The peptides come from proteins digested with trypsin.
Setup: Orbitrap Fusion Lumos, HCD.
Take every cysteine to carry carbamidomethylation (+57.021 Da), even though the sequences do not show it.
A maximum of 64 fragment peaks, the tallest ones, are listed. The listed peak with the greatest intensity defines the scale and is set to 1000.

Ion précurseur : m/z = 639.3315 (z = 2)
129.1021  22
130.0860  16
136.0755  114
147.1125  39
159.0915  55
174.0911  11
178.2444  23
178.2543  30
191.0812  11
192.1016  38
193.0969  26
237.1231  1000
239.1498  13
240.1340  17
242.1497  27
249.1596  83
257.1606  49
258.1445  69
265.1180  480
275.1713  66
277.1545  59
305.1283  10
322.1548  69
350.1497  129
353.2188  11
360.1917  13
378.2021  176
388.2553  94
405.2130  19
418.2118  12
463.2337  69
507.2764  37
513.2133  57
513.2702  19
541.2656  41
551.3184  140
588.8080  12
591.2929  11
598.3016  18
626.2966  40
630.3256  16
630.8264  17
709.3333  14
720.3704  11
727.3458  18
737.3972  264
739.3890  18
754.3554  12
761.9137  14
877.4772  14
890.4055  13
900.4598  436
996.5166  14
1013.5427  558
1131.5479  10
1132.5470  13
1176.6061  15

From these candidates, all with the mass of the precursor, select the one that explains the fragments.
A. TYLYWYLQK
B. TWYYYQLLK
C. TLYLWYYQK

The answer is TYLYWYLQK, option A. Matched b and y ions per candidate: 16 for A, 4 for B and 7 for C.

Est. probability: 0.99
Marked peaks: {"y1-18": 129.1021, "y1-17": 130.0860, "Imm-Y": 136.0755, "y1": 147.1125, "Imm-W": 159.0915, "a2": 237.1231, "internal LQ": 242.1497, "internal YL-28": 249.1596, "y2-18": 257.1606, "y2-17": 258.1445, "b2": 265.1180, "y2": 275.1713, "internal YL": 277.1545, "internal YW-28": 322.1548, "internal YW": 350.1497, "b3-18": 360.1917, "b3": 378.2021, "y3": 388.2553, "internal YLQ": 405.2130, "internal LYW": 463.2337, "y7^2": 507.2764, "internal YWY": 513.2133, "a4": 513.2702, "b4": 541.2656, "y4": 551.3184, "y8^2": 588.8080, "internal WYLQ": 591.2929, "internal YLYW": 626.2966, "prec-18^2": 630.3256, "prec-18^2 iso1": 630.8264, "b5-18": 709.3333, "y5-17": 720.3704, "b5": 727.3458, "y5": 737.3972, "b6": 890.4055, "y6": 900.4598, "y7-17": 996.5166, "y7": 1013.5427, "b8": 1131.5479, "b8 iso1": 1132.5470, "y8": 1176.6061}